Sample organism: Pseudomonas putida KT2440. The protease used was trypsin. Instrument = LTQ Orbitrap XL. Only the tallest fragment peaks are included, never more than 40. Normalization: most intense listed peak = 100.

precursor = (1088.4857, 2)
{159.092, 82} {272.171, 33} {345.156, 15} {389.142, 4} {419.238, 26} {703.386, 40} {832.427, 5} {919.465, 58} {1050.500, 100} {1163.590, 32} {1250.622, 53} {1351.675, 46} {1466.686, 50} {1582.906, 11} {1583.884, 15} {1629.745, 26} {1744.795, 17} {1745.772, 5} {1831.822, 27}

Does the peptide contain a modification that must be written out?
No, none to report.

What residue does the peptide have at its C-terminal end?
R, that is, arginine.

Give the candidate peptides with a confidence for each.
  SAWSDYDTSIMSEGGGIFPR [confident, 99%]

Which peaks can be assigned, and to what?
imm. W 159.092, y2 272.171, b3 345.156, int WSD 389.142, y3 419.238, y7 703.386, y8 832.427, y9 919.465, y10 1050.500, y11 1163.590, y12 1250.622, y13 1351.675, y14 1466.686, y15 1629.745, y16 1744.795, y17 1831.822

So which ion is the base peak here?
mz=1050.500; ion=y10; description=the last 10 residues (MSEGGGIFPR), charge 1+